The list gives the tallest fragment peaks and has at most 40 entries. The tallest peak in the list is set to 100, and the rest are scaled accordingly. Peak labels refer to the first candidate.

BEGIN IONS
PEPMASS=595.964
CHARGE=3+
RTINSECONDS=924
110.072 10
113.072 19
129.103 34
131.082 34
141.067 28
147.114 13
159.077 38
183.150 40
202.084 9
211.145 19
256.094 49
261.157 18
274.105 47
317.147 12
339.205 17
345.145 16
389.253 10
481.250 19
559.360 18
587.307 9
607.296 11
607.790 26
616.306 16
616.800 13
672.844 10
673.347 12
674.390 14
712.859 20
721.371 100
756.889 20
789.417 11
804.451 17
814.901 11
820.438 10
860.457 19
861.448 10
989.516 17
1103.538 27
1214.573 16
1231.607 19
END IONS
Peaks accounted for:
y1	147.11
y2	261.16
y2^2	131.08
y3	389.25
y5	559.36
y6	674.39
y7	789.42
y8	860.46
y10	1103.54
y11	1231.61
y11^2	616.31
y12^2	672.84
y13^2	721.37
y14^2	756.89
b2	159.08
b3	274.11
b4	345.15
y1-18	129.10
y11-17	1214.57
y11-18^2	607.30
y11-17^2	607.79
y13-17^2	712.86
b2-18	141.07
b3-18	256.09
a4	317.15
internal PI-28	183.15
internal PI	211.15
internal PIQ	339.21
y12^2 isotope	673.35
Possible identities: {"GTDAPIQNEADN(+0.98)GLKNK": "firm"}
Bond coverage: 13 of 16
Precursor neutral mass: 1784.870 Da
Order not fixed by the main ion series: G1-T2, N8-E9, G13-L14

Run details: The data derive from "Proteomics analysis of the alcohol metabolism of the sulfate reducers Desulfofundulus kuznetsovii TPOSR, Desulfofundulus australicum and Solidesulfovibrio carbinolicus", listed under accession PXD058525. The sample was digested using trypsin. For these measurements the instrument was Orbitrap Exploris 480 and fragmentation was done by HCD.